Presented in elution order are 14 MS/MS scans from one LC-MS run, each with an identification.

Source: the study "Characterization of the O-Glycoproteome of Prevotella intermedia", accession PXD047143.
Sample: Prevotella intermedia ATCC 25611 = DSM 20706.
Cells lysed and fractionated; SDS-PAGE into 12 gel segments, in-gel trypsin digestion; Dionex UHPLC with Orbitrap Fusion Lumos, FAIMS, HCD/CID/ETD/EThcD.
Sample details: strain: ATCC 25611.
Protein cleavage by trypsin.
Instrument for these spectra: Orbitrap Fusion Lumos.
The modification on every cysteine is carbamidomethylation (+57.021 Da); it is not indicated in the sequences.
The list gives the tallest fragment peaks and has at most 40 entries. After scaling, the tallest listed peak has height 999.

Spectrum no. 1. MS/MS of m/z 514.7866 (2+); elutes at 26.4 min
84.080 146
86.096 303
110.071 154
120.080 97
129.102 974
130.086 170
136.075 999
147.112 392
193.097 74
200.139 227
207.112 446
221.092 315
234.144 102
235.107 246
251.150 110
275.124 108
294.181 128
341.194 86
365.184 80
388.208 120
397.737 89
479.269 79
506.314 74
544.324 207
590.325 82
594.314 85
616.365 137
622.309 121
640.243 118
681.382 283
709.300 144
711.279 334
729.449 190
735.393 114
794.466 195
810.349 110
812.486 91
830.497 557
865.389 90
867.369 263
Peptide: AYLHHLFK (prob. 0.99)
Elemental formula: C51H73N13O10
Cleavages seen: 7 of 7
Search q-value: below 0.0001
Residues the ladder does not order: none
Assigned peaks: 84.080 [imm(K-NH3)], 86.096 [imm(L/I)], 110.071 [imm(H)], 120.080 [imm(F)], 129.102 [y_1-H2O], 130.086 [y_1-NH3], 136.075 [imm(Y)], 147.112 [y_1], 207.112 [a_2], 235.107 [b_2], 251.150 [internal-LH], 275.124 [internal-HH], 294.181 [y_2], 341.194 [y_5²⁺], 388.208 [internal-LHH], 397.737 [y_6²⁺], 479.269 [y_7²⁺], 544.324 [y_4], 594.314 [a_5], 622.309 [b_5], 681.382 [y_5], 735.393 [b_6], 794.466 [y_6]

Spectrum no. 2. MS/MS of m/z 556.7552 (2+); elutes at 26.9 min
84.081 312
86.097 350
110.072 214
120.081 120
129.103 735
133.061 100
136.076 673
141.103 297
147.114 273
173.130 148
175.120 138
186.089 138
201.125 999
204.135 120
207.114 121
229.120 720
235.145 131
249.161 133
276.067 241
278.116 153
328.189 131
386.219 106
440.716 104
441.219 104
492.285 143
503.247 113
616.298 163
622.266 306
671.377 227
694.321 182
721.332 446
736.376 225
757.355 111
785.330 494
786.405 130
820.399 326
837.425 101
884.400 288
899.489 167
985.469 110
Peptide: DIVYNEGM[Oxidation]R (prob. 0.98)
Elemental formula: C46H73N13O17S
Cleavages seen: 4 of 8
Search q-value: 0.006
Residues the ladder does not order: D1-I2, N5-M8
Assigned peaks: 86.097 [imm(L/I)], 136.076 [imm(Y)], 175.120 [y_1], 201.125 [a_2], 229.120 [b_2], 278.116 [internal-YN], 328.189 [b_3], 622.266 [y_5], 721.332 [y_6-CH4SO], 785.330 [y_6], 820.399 [y_7-CH4SO], 884.400 [y_7]

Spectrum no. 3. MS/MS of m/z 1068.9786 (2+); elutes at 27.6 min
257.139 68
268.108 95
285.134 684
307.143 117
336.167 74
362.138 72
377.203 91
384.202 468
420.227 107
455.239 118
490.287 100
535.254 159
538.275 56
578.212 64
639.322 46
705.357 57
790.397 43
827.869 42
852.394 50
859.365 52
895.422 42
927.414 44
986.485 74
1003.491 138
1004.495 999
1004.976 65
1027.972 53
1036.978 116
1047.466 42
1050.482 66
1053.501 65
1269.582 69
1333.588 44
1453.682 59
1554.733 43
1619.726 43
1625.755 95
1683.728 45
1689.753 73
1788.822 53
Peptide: FHVATTM[Oxidation]SEAGHM[Oxidation]AVDLCK (prob. 0.99)
Elemental formula: C89H141N25O30S3
Cleavages seen: 9 of 18
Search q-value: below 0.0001
Residues the ladder does not order: F1-H2, T5-M7, S8-H12, A14-V15, C18-K19
Assigned peaks: 257.139 [a_2], 285.134 [b_2], 307.143 [y_2], 384.202 [b_3], 420.227 [y_3], 455.239 [b_4], 535.254 [y_4], 538.275 [b_5-H2O], 639.322 [b_6-H2O], 705.357 [y_6], 852.394 [y_7], 859.365 [b_16²⁺], 1036.978 [precursor-CH4SO²⁺], 1269.582 [y_12-CH4SO], 1333.588 [y_12], 1689.753 [y_16-CH4SO], 1788.822 [y_17-CH4SO]

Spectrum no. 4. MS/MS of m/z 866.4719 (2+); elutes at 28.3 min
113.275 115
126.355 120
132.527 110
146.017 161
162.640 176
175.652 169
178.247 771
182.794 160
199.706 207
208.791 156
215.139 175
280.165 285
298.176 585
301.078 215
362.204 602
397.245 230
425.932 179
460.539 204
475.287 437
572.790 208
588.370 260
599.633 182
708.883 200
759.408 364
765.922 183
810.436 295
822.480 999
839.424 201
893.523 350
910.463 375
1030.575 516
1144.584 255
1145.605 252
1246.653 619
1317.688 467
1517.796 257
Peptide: ITTVATDHAPHLLSQK (prob. 0.99)
Elemental formula: C76H126N22O24
Cleavages seen: 11 of 15
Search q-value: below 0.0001
Residues the ladder does not order: I1-T2, P10-H11, S14-K16
Assigned peaks: 215.139 [b_2], 298.176 [b_3-H2O], 362.204 [y_3], 397.245 [b_4-H2O], 475.287 [y_4], 572.790 [b_11²⁺], 588.370 [y_5], 708.883 [y_13²⁺], 759.408 [y_14²⁺], 822.480 [y_7], 839.424 [b_8], 893.523 [y_8], 910.463 [b_9], 1030.575 [y_9], 1145.605 [y_10], 1246.653 [y_11], 1317.688 [y_12], 1517.796 [y_14]

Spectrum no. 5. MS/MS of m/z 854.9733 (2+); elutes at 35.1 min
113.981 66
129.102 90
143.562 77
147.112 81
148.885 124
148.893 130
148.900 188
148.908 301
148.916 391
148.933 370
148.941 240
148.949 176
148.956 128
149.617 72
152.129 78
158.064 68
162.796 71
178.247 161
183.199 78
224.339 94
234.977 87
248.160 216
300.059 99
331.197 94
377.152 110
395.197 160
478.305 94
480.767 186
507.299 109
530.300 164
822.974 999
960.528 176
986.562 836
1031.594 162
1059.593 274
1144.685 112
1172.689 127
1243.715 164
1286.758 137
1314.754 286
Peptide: RITAIAYNGVLAAM[Oxidation]TK (prob. 0.90)
Elemental formula: C75H129N21O22S
Cleavages seen: 7 of 15
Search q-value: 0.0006
Residues the ladder does not order: R1-G9
Assigned peaks: 129.102 [y_1-H2O], 147.112 [y_1], 248.160 [y_2], 331.197 [y_3-CH4SO], 395.197 [y_3], 480.767 [b_9²⁺], 530.300 [b_10²⁺], 822.974 [precursor-CH4SO²⁺], 960.528 [b_9], 1031.594 [a_10], 1059.593 [b_10], 1144.685 [a_11], 1172.689 [b_11], 1243.715 [b_12], 1286.758 [a_13], 1314.754 [b_13]

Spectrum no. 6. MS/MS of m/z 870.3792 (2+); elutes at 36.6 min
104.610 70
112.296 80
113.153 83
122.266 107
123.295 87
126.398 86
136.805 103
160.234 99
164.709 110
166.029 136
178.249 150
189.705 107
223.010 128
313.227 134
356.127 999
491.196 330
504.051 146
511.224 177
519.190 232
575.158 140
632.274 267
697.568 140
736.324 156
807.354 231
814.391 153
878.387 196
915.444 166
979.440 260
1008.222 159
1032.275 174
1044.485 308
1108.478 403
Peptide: [Gln->pyro-Glu]-QPM[Oxidation]YLETAAYGHM[Oxidation]GR (prob. 0.99)
Elemental formula: C75H110N20O24S2
Cleavages seen: 7 of 14
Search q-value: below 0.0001
Residues the ladder does not order: Q1-M3, Y10-R15
Assigned peaks: 356.127 [b_3], 491.196 [a_4], 519.190 [b_4], 632.274 [b_5], 736.324 [y_6], 807.354 [y_7], 814.391 [y_8-CH4SO], 878.387 [y_8], 915.444 [y_9-CH4SO], 979.440 [y_9], 1044.485 [y_10-CH4SO], 1108.478 [y_10]

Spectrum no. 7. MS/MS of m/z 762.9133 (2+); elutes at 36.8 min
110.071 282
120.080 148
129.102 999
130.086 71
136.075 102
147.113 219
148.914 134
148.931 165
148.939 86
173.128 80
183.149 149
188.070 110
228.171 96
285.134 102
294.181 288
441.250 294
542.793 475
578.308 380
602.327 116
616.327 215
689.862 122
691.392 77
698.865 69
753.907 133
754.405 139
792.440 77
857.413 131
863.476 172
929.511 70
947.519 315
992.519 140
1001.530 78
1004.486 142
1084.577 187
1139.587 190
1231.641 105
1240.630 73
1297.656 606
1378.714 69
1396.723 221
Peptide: KVGTFEATIHFFK (prob. 0.99)
Elemental formula: C74H109N17O18
Cleavages seen: 12 of 12
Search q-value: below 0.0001
Residues the ladder does not order: none
Assigned peaks: 110.071 [imm(H)], 120.080 [imm(F)], 129.102 [y_1-H2O], 130.086 [y_1-NH3], 147.113 [y_1], 228.171 [b_2], 285.134 [internal-HF], 294.181 [y_2], 441.250 [y_3], 542.793 [b_10²⁺], 578.308 [y_4], 616.327 [b_11²⁺], 689.862 [b_12²⁺], 691.392 [y_5], 698.865 [y_12²⁺], 753.907 [precursor-H2O²⁺], 754.405 [precursor-NH3²⁺], 792.440 [y_6], 863.476 [y_7], 929.511 [b_9-H2O], 947.519 [b_9], 992.519 [y_8], 1084.577 [b_10], 1139.587 [y_9], 1231.641 [b_11], 1240.630 [y_10], 1297.656 [y_11], 1378.714 [b_12], 1396.723 [y_12]

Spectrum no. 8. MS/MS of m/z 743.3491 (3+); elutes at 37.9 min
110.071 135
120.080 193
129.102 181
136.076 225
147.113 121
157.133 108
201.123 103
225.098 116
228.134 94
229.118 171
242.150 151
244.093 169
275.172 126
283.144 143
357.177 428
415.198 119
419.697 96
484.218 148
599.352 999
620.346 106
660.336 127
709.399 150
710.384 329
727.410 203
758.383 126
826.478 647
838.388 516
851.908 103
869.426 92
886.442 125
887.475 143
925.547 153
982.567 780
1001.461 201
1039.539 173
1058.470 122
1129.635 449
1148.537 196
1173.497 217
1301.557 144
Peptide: SDLEHFHTIFDQYEYRK (prob. 0.90)
Elemental formula: C102H142N26O31
Cleavages seen: 6 of 16
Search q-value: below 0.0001
Residues the ladder does not order: S1-T8, Y13-R16
Assigned peaks: 110.071 [imm(H)], 120.080 [imm(F)], 129.102 [y_1-H2O], 136.076 [imm(Y)], 147.113 [y_1], 484.218 [b_8²⁺], 758.383 [y_5], 886.442 [y_6], 1001.461 [y_7], 1148.537 [y_8]

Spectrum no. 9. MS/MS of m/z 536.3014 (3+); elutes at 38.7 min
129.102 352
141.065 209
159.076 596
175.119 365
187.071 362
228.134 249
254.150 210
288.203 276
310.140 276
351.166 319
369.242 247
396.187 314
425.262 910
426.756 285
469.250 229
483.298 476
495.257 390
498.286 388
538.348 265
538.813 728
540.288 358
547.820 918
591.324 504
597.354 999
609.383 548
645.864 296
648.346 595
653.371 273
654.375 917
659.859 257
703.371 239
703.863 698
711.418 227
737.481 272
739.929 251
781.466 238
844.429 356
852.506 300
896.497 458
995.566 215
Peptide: EGLNVELDKAIHLR (prob. 0.99)
Elemental formula: C70H119N21O22
Cleavages seen: 12 of 13
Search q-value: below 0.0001
Residues the ladder does not order: E1-G2
Assigned peaks: 159.076 [a_2], 175.119 [y_1], 187.071 [b_2], 228.134 [internal-LN], 288.203 [y_2], 369.242 [y_6²⁺], 396.187 [b_4-H2O], 425.262 [y_3], 426.756 [y_7²⁺], 483.298 [y_8²⁺], 495.257 [b_5-H2O], 538.348 [y_4], 538.813 [y_9-H2O²⁺], 547.820 [y_9²⁺], 597.354 [y_10²⁺], 609.383 [y_5], 645.864 [y_11-NH3²⁺], 654.375 [y_11²⁺], 737.481 [y_6], 852.506 [y_7]
Apparently also in the isolation window: DAQNWVDKIDHLR/3 at m/z 537.27, with 540.288 [y_4], 653.371 [y_5], 781.466 [y_6], 896.497 [y_7], 995.566 [y_8]

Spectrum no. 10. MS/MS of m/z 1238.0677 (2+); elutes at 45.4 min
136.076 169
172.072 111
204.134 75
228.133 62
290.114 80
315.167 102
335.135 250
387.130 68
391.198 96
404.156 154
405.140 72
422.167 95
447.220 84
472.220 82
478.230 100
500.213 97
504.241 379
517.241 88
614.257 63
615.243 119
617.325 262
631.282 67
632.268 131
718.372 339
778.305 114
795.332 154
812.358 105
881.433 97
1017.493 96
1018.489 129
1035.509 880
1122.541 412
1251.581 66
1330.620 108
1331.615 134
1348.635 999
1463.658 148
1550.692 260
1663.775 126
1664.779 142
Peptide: NGYSLNYLSDPESPGYTLGNEGK (prob. 0.99)
Elemental formula: C108H159N27O40
Cleavages seen: 16 of 22
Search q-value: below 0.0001
Residues the ladder does not order: N1-G2, L5-Y7, P14-G15, N20-E21, G22-K23
Assigned peaks: 136.076 [imm(Y)], 172.072 [b_2], 204.134 [y_2], 228.133 [internal-LN], 315.167 [y_3-H2O], 335.135 [b_3], 391.198 [internal-LNY], 404.156 [b_4-H2O], 405.140 [b_4-NH3], 422.167 [b_4], 447.220 [y_4], 478.230 [internal-YSLN], 504.241 [y_5], 517.241 [b_5-H2O], 617.325 [y_6], 631.282 [b_6-H2O], 632.268 [b_6-NH3], 718.372 [y_7], 795.332 [b_7-NH3], 812.358 [b_7], 881.433 [y_8], 1017.493 [y_10-H2O], 1018.489 [y_10-NH3], 1035.509 [y_10], 1122.541 [y_11], 1251.581 [y_12], 1330.620 [y_13-H2O], 1331.615 [y_13-NH3], 1348.635 [y_13], 1463.658 [y_14], 1550.692 [y_15], 1663.775 [y_16], 1664.779 [y_16 13C]

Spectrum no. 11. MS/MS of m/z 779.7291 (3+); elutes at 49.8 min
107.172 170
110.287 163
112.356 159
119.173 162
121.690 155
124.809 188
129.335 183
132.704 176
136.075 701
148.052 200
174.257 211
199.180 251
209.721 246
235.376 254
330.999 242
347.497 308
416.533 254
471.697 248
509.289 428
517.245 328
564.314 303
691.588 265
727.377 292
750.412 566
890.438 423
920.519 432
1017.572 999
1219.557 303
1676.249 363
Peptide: KMEGAPIYVDDTPGLSVFELR (prob. 0.90)
Elemental formula: C105H165N25O33S
Cleavages seen: 8 of 20
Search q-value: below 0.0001
Residues the ladder does not order: K1-A5, P6-I7, V9-D11, G14-L15, S16-V17, F18-R21
Assigned peaks: 136.075 [imm(Y)], 509.289 [y_9²⁺], 517.245 [b_5], 564.314 [y_4], 727.377 [b_7], 750.412 [y_6], 890.438 [b_8], 920.519 [y_8], 1017.572 [y_9], 1219.557 [b_11]

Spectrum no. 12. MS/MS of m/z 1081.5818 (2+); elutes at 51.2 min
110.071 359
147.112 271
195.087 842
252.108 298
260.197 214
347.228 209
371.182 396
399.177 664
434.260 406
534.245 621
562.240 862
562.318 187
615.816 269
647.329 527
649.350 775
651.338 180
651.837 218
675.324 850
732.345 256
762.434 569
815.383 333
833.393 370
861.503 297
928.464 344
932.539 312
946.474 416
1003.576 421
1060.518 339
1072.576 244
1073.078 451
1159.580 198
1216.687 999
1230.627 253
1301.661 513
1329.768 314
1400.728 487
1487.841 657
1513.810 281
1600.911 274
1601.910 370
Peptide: HGGFYLGTIGGVAAVLSQSSIK (prob. 0.99)
Elemental formula: C98H156N26O29
Cleavages seen: 19 of 21
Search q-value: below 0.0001
Residues the ladder does not order: H1-G2
Assigned peaks: 110.071 [imm(H)], 147.112 [y_1], 195.087 [b_2], 252.108 [b_3], 260.197 [y_2], 347.228 [y_3], 371.182 [a_4], 399.177 [b_4], 434.260 [y_4], 534.245 [a_5], 562.240 [b_5], 562.318 [y_5], 615.816 [b_13²⁺], 647.329 [a_6], 649.350 [y_6], 651.338 [b_14²⁺], 651.837 [b_14²⁺ 13C], 675.324 [b_6], 732.345 [b_7], 762.434 [y_7], 815.383 [b_8-H2O], 833.393 [b_8], 861.503 [y_8], 928.464 [b_9-H2O], 932.539 [y_9], 946.474 [b_9], 1003.576 [y_10], 1060.518 [b_11], 1072.576 [precursor-H2O²⁺], 1073.078 [precursor-NH3²⁺], 1159.580 [b_12], 1216.687 [y_13], 1230.627 [b_13], 1301.661 [b_14], 1329.768 [y_14], 1400.728 [b_15], 1487.841 [y_16], 1513.810 [b_16], 1600.911 [y_17], 1601.910 [y_17 13C]

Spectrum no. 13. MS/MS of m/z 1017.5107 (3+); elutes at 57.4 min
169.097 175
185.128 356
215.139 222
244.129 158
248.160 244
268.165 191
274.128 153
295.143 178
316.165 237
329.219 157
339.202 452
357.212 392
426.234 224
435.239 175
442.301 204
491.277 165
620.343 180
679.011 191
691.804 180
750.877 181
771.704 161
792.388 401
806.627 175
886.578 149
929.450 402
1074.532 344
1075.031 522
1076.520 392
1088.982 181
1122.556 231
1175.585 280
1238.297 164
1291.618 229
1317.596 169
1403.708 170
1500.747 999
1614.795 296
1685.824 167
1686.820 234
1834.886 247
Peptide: IAATLSSTGTPAFFANPLDVFHGDLGAMTK (prob. 0.90)
Elemental formula: C138H212N34O42S
Cleavages seen: 13 of 29
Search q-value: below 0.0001
Residues the ladder does not order: I1-A2, A3-T4, L5-T10, P11-F14, L18-D19, G23-D24, L25-M28, T29-K30
Assigned peaks: 169.097 [internal-PA], 185.128 [b_2], 215.139 [internal-TL], 244.129 [internal-AAT], 248.160 [y_2], 295.143 [internal-FF], 316.165 [internal-PAF], 329.219 [a_4], 339.202 [b_4-H2O], 357.212 [b_4], 620.343 [y_6], 750.877 [y_14²⁺], 792.388 [y_8], 929.450 [y_9], 1074.532 [y_20²⁺], 1075.031 [y_20²⁺ 13C], 1076.520 [y_10], 1175.585 [y_11], 1403.708 [y_13], 1500.747 [y_14], 1614.795 [y_15], 1685.824 [y_16], 1686.820 [y_16 13C]

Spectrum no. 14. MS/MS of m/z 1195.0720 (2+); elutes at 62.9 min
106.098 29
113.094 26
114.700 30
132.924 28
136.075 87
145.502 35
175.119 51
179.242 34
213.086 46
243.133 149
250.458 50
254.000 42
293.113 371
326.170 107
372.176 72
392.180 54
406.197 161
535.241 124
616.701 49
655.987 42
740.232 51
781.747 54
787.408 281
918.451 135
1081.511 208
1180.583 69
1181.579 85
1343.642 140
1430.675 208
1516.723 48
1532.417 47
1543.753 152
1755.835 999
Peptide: YELEVPDLSYVYMPWISER (prob. 0.99)
Elemental formula: C112H161N23O33S
Cleavages seen: 12 of 18
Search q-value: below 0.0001
Residues the ladder does not order: Y1-E2, P6-D7, P14-E18
Assigned peaks: 136.075 [imm(Y)], 175.119 [y_1], 213.086 [internal-PD], 243.133 [internal-EL], 293.113 [b_2], 326.170 [internal-EVP], 372.176 [internal-ELE], 406.197 [b_3], 535.241 [b_4], 787.408 [y_6], 918.451 [y_7], 1081.511 [y_8], 1180.583 [y_9], 1181.579 [y_9 13C], 1343.642 [y_10], 1430.675 [y_11], 1543.753 [y_12], 1755.835 [y_14]